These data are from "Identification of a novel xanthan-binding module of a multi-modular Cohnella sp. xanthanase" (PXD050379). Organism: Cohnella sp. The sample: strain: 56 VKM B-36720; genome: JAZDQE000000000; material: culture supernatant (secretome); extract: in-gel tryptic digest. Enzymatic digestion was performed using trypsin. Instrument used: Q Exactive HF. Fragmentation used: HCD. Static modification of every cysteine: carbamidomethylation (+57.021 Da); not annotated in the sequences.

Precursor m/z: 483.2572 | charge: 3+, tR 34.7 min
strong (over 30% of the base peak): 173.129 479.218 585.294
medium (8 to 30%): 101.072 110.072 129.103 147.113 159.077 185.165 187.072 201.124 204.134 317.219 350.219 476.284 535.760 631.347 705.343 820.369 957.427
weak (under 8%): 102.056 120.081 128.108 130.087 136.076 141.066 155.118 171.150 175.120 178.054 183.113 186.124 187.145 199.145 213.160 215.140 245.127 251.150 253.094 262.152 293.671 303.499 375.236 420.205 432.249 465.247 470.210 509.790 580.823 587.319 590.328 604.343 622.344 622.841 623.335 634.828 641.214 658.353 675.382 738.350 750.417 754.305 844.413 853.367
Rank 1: GETIRDTAQTLSR
P(correct): 99%
Other candidates: none
Modifications: none
Elemental formula: C58H102N20O23
Theoretical neutral mass: 1446.7427 Da
Precursor error: +4.9 ppm
Matched intensity: 27%
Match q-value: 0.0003
Source protein: Ornithine carbamoyltransferase (argF, A0ABT6TU46)
Location: 98-110
Neutral mass: 1446.750 Da
Residues whose order the peaks leave open: G1-E2, I4-T7
Fragment ions: y1 at 175.120, y2 at 262.152, y3 at 375.236, y4 at 476.284, y5 at 604.343, y6 at 675.382, y10++ at 580.823, y11++ at 631.347, b2 at 187.072, b8 at 844.413, y2-NH3 at 245.127, y5-NH3 at 587.319, y5-H2O++ at 293.671, y6-NH3 at 658.353, y11-H2O++ at 622.344, y11-NH3++ at 622.841, b11-NH3++ at 585.294, a2 at 159.077, immonium Q at 101.072, immonium E at 102.056